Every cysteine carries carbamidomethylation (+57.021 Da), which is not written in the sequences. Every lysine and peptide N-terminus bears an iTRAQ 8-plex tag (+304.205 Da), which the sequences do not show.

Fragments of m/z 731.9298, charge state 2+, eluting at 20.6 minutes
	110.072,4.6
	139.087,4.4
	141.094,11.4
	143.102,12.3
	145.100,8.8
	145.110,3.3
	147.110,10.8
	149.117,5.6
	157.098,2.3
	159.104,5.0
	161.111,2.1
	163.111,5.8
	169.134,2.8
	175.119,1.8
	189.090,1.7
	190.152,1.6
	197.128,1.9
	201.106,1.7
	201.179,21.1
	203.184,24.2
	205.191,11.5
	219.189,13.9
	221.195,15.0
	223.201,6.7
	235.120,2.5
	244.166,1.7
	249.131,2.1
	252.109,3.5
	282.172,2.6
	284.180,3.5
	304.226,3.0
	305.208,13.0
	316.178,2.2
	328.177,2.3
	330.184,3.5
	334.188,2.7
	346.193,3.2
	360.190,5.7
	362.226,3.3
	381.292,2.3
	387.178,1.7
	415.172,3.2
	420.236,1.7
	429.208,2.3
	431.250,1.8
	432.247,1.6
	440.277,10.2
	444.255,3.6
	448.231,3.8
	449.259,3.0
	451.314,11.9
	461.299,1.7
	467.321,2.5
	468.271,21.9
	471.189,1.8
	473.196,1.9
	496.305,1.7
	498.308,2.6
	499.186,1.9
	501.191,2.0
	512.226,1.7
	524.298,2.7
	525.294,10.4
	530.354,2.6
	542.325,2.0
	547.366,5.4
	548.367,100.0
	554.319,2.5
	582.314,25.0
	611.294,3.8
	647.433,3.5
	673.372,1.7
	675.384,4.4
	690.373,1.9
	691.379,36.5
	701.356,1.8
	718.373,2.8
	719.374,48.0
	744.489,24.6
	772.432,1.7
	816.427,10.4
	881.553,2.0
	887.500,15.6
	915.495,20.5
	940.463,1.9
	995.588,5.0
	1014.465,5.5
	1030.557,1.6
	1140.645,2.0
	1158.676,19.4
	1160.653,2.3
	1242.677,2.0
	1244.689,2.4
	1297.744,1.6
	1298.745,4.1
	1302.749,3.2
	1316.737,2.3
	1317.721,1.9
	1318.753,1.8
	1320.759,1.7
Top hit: YGGHPVPK
Certainty: 99%
Modifications: only the fixed ones
Elemental formula: C54[13C]14H107N17[15N]2O16
Calculated monoisotopic mass: 1461.8554 Da
Error: -7.0 ppm
Explained intensity: 52%
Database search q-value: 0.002
Measured neutral mass: 1461.845 Da
Stretches of unproven order: none
Peak labels:
  110.072 H immonium
  169.134 int PV-CO
  197.128 int PV
  252.109 int GGH
  360.190 b4++
  440.277 a1
  451.314 y1
  468.271 b1
  525.294 b2
  530.354 y2-H2O
  548.367 y2
  554.319 a3
  582.314 b3
  647.433 y3
  691.379 a4
  701.356 b4-H2O
  719.374 b4
  744.489 y4
  816.427 b5
  881.553 y5
  887.500 a6
  915.495 b6
  995.588 y7

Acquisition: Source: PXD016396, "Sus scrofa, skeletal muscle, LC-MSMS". The material is from Sus scrofa domesticus. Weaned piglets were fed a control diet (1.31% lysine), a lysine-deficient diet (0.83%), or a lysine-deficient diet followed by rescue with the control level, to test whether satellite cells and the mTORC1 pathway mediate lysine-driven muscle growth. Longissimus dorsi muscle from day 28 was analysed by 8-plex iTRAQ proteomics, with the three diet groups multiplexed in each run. The sample: run type: fraction series; strain: Duroc x Landrace x Large White crossbred; material: longissimus dorsi skeletal muscle; multiplexed diets: control (1.31% lysine), lysine deficiency (0.83% lysine), lysine rescue, pooled reference; fraction: 14. Proteins were cut into peptides with trypsin. Fragment spectra were generated by HCD and measured on Orbitrap Fusion.